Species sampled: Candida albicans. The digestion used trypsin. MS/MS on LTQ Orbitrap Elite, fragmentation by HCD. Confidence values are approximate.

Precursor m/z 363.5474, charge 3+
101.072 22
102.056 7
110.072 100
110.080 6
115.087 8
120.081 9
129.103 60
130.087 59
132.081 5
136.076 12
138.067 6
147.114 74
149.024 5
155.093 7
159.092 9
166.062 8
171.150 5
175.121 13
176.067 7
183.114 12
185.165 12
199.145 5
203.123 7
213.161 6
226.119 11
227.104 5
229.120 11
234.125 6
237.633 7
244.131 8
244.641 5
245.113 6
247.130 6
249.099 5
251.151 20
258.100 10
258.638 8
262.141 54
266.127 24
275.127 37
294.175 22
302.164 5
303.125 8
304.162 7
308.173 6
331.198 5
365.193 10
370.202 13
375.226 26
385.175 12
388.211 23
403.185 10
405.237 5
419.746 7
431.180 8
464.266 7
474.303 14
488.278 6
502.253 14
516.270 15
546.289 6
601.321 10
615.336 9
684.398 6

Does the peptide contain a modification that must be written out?
The answer is no.

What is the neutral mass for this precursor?
1087.620 Da, calculated as (m/z − 1.00728) × 3.

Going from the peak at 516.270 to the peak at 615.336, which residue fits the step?
That is a gap of 99.066, so it matches valine (V) (residue mass 99.068).

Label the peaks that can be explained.
101.072: immonium Q
110.072: immonium H
129.103: y1-H2O
130.087: y1-NH3
147.114: y1
171.150: internal VV-CO
185.165: internal VL-CO
199.145: internal VV
213.161: internal VL
229.120: internal LD
244.131: y2-H2O
245.113: y2-NH3
247.130: internal HH-CO
251.151: b2
258.638: b4++
262.141: y2
266.127: internal HQ
275.127: internal HH
308.173: b5++
365.193: internal HQV
370.202: b3-H2O
375.226: y3
388.211: b3
403.185: internal HHQ
419.746: y7++
464.266: internal HQVV
488.278: y8++
502.253: internal HHQV
516.270: b4
615.336: b5
684.398: y6-NH3

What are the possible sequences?
IHHQVVLDK
Reliability: secure
Alternative assignments: nothing close

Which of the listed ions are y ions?
y1, y2, y3, y7 and y8.

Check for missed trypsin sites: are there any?
No missed cleavages.